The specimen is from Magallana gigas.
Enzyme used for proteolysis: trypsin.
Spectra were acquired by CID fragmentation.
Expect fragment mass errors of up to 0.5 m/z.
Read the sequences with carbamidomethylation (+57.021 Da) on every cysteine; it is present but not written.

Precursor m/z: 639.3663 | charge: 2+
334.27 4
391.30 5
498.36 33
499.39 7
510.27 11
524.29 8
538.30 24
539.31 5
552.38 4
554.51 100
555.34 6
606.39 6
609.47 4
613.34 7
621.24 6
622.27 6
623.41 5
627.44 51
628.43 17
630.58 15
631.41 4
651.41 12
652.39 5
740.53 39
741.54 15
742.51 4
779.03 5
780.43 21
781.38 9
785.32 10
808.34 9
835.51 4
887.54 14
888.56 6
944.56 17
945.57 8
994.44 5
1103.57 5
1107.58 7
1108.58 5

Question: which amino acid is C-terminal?
Residue: arginine (R).

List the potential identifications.
AVYGFIEPLIR (99%)

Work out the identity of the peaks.
y9++ = 554.51, y5 = 627.44, y6 = 740.53, y4 = 498.36, b5 = 538.30, b7 = 780.43, y5 isotope = 628.43, y8 = 944.56, y6 isotope = 741.54, p-H2O++ = 630.58, y7 = 887.54, b6 = 651.41, a5 = 510.27, b7 isotope = 781.38, y8 isotope = 945.57, y4 isotope = 499.39, y9 = 1107.58, y7 isotope = 888.56, b5 isotope = 539.31, b6 isotope = 652.39, b4 = 391.30, y9 isotope = 1108.58, b10 = 1103.57, b3 = 334.27, y5-H2O = 609.47

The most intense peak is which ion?
The peak at m/z 554.51 comes from y9++, that is, the last 9 residues (YGFIEPLIR), charge 2+.